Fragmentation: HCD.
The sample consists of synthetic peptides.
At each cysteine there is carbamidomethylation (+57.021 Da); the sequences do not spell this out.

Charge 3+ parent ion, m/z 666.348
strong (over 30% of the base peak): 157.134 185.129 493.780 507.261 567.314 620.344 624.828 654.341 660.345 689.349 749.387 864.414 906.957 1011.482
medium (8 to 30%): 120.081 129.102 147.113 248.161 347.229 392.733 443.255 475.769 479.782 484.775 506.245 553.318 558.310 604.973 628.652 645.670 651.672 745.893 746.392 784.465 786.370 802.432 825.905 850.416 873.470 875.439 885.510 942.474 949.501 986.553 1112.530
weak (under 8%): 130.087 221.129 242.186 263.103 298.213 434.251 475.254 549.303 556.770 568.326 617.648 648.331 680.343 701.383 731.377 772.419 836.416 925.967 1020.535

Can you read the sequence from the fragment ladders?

The precursor ion (m/z 666.348, charge 3+) has a neutral mass of 1996.022 Da.

Starting from water plus a proton (19.018), the y series reads from the C-terminus:
y1 147.113: +128.095 = K
y2 248.161: +101.048 = T
y3 347.229: +99.068 = V
y4 507.261: +160.032 = C(+57.02)
y5 620.344: +113.083 = L/I
y6 749.387: +129.043 = E
y7 864.414: +115.027 = D
y8 1011.482: +147.068 = F
y9 1112.530: +101.048 = T
Remaining mass between the last y ion and MH+: 884.50 = an open gap

b ions read from the N-terminal end; the starting point is a proton (1.007):
b2 185.129: +184.122 = a gap that fits A + L/I (order open)
b3 298.213: +113.084 = L/I
b 784.465: +486.252 = an open gap
b 885.510: +101.045 = T
b 986.553: +101.043 = T

Combined: [gap 184.122]L[gap 486.252]TTFDELCVTK. These steps give only the mass of each gap. Leu and Ile weigh the same, so both are written L.

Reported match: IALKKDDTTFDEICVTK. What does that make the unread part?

184.122 Da is IA, whose residues add up to 184.121.
486.252 Da is KKDD, whose residues add up to 486.244.
Peptide mass: 1996.019 Da (calculated).

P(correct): 99%
Identified fragments: 120.081 imm F, 129.102 y1-H2O, 130.087 y1-NH3, 147.113 y1, 157.134 a2, 185.129 b2, 242.186 internal LK, 248.161 y2, 263.103 internal FD, 298.213 b3, 347.229 y3, 392.733 b7^2, 434.251 b8-H2O^2, 443.255 b8^2, 484.775 b9-H2O^2, 493.780 b9^2, 506.245 y8^2, 507.261 y4, 556.770 y9^2, 558.310 b10-H2O^2, 567.314 b10^2, 604.973 y15^3, 620.344 y5, 624.828 b11^2, 628.652 y16^3, 660.345 precursor-H2O^3, 680.343 b12-H2O^2, 689.349 b12^2, 731.377 y6-H2O, 745.893 b13^2, 746.392 b13^2 iso1, 749.387 y6, 784.465 b7, 786.370 y13^2, 825.905 b14^2, 850.416 y14^2, 864.414 y7, 875.439 b15^2, 885.510 b8, 906.957 y15^2, 925.967 b16^2, 942.474 y16^2, 986.553 b9, 1011.482 y8, 1112.530 y9